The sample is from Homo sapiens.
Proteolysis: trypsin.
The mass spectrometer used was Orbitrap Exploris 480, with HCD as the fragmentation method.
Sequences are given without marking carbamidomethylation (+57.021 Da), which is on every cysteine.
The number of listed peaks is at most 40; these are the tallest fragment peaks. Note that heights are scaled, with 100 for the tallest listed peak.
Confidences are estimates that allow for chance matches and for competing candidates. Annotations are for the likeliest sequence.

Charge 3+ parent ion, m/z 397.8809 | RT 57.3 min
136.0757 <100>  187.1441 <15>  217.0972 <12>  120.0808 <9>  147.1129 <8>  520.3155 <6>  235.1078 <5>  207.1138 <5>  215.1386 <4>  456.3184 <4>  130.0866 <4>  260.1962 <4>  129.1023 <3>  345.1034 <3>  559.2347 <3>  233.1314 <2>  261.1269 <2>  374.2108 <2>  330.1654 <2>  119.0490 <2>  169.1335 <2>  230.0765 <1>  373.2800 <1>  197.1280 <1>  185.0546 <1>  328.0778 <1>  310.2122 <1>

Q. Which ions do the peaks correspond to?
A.
147.11 y1
260.20 y2
373.28 y3
187.14 y3^2
520.32 y4
215.14 b2
330.17 b3
559.23 b5
129.10 y1-H2O
130.09 y1-NH3
456.32 y4-CH4SO
197.13 b2-H2O
345.10 int DND
374.21 int IM(ox)L

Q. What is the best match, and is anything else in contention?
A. TLDNDIM(ox)LIK
Probability: 99%

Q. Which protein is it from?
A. Trypsin-3 (PRSS3, P35030), residues 160 to 169; number of other genes with the same peptide: 1.

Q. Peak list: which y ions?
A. y1, y2, y3 and y4.

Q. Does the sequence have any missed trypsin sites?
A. None.